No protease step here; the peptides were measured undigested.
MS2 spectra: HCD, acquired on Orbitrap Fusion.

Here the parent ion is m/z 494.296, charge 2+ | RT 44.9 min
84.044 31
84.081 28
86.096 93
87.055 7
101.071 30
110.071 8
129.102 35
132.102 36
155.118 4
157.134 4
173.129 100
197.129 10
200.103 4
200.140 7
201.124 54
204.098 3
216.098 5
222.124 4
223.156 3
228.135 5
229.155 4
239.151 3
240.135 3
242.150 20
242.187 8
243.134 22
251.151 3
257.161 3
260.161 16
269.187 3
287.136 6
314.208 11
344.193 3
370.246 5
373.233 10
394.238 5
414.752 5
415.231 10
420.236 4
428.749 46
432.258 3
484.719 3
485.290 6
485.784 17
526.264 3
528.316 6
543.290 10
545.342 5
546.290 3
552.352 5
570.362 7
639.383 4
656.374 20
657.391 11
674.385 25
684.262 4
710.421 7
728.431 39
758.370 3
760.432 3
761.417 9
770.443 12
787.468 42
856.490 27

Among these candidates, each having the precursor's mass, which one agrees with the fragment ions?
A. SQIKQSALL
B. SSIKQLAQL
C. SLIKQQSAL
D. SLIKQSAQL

SLIKQSAQL, option D.

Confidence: 99%
Identified fragments: Q-NH3 immonium (84.044) | K-NH3 immonium (84.081) | L/I immonium (86.096) | Q immonium (101.071) | y1+ (132.102) | a2+ (173.129) | int AQ (200.103) | b2+ (201.124) | int QS (216.098) | y2-H2O+ (242.150) | int IK (242.187) | y2-NH3+ (243.134) | int KQ (257.161) | y2+ (260.161) | int QSA (287.136) | b3+ (314.208) | int KQS (344.193) | int IKQ (370.246) | y7++ (394.238) | int KQSA (415.231) | b8-NH3++ (420.236) | b8++ (428.749) | p-H2O++ (485.290) | p-NH3++ (485.784) | y5+ (546.290) | b5-H2O+ (552.352) | b5+ (570.362) | b6-H2O+ (639.383) | y6-H2O+ (656.374) | b6+ (657.391) | y6+ (674.385) | b7-H2O+ (710.421) | b7+ (728.431) | y7-NH3+ (770.443) | y7+ (787.468) | b8+ (856.490)